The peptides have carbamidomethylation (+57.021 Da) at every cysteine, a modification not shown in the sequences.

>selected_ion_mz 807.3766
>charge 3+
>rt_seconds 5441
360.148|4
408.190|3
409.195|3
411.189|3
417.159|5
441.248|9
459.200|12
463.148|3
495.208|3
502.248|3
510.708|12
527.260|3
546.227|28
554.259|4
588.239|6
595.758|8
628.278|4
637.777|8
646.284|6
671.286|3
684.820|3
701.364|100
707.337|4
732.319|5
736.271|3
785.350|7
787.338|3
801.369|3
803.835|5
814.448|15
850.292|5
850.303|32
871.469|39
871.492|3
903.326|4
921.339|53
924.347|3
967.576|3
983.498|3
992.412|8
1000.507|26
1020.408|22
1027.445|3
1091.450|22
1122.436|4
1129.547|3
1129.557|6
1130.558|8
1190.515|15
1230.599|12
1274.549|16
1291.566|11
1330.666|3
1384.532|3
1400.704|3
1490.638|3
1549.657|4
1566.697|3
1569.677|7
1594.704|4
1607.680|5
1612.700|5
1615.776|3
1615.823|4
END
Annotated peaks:
  408.190 int(PYF)
  417.159 int(TEEG)
  441.248 y3
  459.200 b4
  463.148 int(EM[Oxidation]DA)
  588.239 b5
  701.364 y5
  801.369 precursor-H2O 3+
  814.448 y6
  850.303 b7
  871.469 y7
  903.326 b8-H2O
  921.339 b8
  992.412 a9
  1000.507 y8
  1020.408 b9
  1027.445 b10-CH4SO
  1091.450 b10
  1129.557 y9
  1130.558 y9 isotope
  1190.515 b11
  1230.599 y10
  1274.549 b12-NH3
  1291.566 b12
  1400.704 y12
  1549.657 b14
Proposed sequence: CQGIEM[Oxidation]DAVAVTEEGIPYFFK - 99%
Chemical formula: C108H162N24O35S2 | Monoisotopic mass: 2419.1076 Da | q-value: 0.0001 | Measured neutral mass: 2419.108 Da

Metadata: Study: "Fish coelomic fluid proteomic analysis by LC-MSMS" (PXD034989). The peptides come from proteins digested with trypsin. The peptides were measured on timsTOF Pro.